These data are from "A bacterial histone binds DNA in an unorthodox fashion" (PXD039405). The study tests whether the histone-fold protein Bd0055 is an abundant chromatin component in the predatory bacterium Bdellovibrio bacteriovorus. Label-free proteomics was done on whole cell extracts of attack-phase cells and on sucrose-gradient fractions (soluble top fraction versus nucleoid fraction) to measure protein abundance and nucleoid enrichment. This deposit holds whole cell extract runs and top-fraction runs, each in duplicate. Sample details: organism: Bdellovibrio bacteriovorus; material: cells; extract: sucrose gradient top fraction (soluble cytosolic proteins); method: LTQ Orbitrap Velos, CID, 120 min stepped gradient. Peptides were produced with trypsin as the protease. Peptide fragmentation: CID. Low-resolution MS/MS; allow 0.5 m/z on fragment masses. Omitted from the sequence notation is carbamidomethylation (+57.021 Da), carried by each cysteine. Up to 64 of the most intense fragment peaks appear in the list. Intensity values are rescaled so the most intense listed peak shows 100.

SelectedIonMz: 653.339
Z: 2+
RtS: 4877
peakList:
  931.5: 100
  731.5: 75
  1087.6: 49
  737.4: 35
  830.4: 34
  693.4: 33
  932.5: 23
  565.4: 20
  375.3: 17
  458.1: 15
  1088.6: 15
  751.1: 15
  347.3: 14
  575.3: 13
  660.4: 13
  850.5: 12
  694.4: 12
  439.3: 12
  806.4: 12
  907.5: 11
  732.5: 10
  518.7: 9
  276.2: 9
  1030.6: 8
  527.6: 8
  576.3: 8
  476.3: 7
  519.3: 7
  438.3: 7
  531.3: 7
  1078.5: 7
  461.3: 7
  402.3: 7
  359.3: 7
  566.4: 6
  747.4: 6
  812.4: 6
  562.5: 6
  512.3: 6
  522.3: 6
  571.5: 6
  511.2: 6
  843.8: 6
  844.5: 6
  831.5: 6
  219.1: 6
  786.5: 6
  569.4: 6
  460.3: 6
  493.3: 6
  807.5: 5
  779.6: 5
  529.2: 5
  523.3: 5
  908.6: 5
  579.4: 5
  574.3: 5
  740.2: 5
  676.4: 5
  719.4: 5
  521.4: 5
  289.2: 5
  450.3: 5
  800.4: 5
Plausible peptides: {"AM(+15.99)GVTVAEAEALK": "99%"}
Bond coverage: 8 of 12
Neutral mass: 1304.663 Da
Matched peaks: 219.1 -> b2, 276.2 -> b3, 347.3 -> a4, 375.3 -> b4, 460.3 -> y4, 476.3 -> b5, 531.3 -> y5, 575.3 -> b6, 660.4 -> y6, 731.5 -> y7, 732.5 -> y7 M+1, 747.4 -> a8, 812.4 -> y8-H2O, 830.4 -> y8, 831.5 -> y8 M+1, 931.5 -> y9, 932.5 -> y9 M+1, 1030.6 -> y10, 1087.6 -> y11, 1088.6 -> y11 M+1